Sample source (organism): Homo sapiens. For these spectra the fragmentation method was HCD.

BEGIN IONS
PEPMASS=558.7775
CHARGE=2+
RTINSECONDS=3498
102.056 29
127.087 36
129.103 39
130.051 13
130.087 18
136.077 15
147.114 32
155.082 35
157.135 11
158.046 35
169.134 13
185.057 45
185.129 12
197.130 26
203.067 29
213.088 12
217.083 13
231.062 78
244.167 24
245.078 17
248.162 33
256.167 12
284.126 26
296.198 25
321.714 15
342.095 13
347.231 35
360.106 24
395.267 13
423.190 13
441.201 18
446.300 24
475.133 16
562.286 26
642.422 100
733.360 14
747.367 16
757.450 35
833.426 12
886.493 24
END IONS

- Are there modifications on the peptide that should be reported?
  Yes; deamidation on N1.

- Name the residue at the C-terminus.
  K = lysine.

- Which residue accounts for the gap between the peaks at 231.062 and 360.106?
  Spacing 129.044 -> glutamate (E), residue mass 129.043.

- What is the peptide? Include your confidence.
  N[Deamidated]DEDPVVVTK
Reliability: 99%

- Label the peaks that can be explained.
  102.056 immonium E; 129.103 y1-18; 130.087 y1-17; 147.114 y1; 169.134 int PV-28; 197.130 int PV; 203.067 a2; 213.088 int DP; 217.083 int DE-28; 231.062 b2; 245.078 int DE; 248.162 y2; 296.198 int PVV; 321.714 y6^2+; 342.095 b3-18; 347.231 y3; 360.106 b3; 395.267 int PVVV; 441.201 int EDPV; 446.300 y4; 475.133 b4; 642.422 y6; 757.450 y7; 886.493 y8

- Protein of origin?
  Junction plakoglobin (JUP, P14923), residues 152 to 161.

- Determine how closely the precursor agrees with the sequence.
  The calculated m/z equals 558.7746; accordingly, the error equals +5.2 ppm.

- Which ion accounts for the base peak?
  m/z 642.422 is identified as y6, representing the last 6 residues (PVVVTK), charge 1+.